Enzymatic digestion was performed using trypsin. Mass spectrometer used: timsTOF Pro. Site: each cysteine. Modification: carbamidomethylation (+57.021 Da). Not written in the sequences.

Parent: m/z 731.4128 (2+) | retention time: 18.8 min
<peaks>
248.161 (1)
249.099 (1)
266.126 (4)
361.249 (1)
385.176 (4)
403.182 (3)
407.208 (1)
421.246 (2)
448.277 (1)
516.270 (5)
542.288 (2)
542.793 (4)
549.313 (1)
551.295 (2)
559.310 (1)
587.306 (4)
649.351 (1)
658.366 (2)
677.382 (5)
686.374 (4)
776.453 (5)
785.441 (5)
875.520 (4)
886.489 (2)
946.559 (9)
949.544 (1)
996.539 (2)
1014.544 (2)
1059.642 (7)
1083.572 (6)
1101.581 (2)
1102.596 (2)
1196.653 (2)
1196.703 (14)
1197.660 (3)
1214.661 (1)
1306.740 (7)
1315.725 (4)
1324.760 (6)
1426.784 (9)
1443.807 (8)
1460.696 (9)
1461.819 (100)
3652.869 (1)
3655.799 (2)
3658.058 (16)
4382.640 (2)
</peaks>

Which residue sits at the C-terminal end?
Residue: lysine (K).

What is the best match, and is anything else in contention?
HQHIAVVTQSITK - almost certain

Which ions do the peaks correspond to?
1461.819 → p
1196.703 → y11
946.559 → y9
1059.642 → y10
1306.740 → y12-18
1324.760 → y12
1083.572 → b10-18
516.270 → b4
776.453 → y7
677.382 → y6
785.441 → b7
266.126 → b2
385.176 → b3-18
587.306 → b5
875.520 → y8
686.374 → b6
1315.725 → b12
403.182 → b3
1197.660 → b11-18 isotope
1196.653 → b11-18
542.288 → b10-18(2+)
658.366 → b12(2+)
1014.544 → b9
551.295 → b10(2+)
886.489 → b8
1101.581 → b10
996.539 → b9-18
448.277 → y4
1214.661 → b11
248.161 → y2
249.099 → b2-17
649.351 → b12-18(2+)
361.249 → y3
559.310 → y5-17

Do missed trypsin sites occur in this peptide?
None.

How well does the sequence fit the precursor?
With a calculated m/z of 731.4123, the error comes to +0.7 ppm.

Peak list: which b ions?
b2, b3, b4, b5, b6, b7, b8, b9, b10, b11 and b12.

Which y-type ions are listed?
y2, y3, y4, y6, y7, y8, y9, y10, y11 and y12.